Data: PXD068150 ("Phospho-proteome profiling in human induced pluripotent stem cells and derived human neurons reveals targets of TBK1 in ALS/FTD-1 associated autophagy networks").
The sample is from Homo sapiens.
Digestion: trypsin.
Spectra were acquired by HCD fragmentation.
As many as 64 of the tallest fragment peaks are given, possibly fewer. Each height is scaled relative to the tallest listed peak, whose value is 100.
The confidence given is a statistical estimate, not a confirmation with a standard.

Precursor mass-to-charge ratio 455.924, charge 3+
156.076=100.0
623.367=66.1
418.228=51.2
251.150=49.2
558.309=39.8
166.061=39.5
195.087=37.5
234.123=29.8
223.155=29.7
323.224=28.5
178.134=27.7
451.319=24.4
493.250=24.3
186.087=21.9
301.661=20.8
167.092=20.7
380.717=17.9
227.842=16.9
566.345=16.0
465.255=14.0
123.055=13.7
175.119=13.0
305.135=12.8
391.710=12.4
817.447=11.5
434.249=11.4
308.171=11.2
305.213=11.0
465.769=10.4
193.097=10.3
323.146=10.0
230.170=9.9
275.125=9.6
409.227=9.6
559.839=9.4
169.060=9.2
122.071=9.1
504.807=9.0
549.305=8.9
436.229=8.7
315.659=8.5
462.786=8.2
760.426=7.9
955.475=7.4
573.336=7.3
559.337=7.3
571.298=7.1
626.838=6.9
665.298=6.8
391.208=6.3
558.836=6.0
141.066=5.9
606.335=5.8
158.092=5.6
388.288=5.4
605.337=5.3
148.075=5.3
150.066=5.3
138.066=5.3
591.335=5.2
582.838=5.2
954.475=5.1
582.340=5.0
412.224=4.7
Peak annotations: y1 +K[TMTpro] 451.32, y2 +D 566.35, y3 +G 623.37, y4 +H 760.43, y4++ 380.72, y5 +G 817.45, y5++ 409.23, y6++ +L 465.77, y8++ +GQ 558.31, y9++ +H 626.84, y9+++ 418.23, b2 +LH 251.15, b3 +G 308.17, b4 +Q 436.23, b6 +LG 606.34, b8-H2O++ 391.71, a2 223.16, internal-HGQ 323.15, cleaved tag 305.21
Assignment: LHGQLGHGDK[TMTpro]
Posterior probability: 0.99
Molecular formula: C53[13C]7H97N17[15N]2O17
Calculated mass: 1364.7485 Da
Intensity explained: 39%
Organism: Homo sapiens
Order not shown by the fragments: none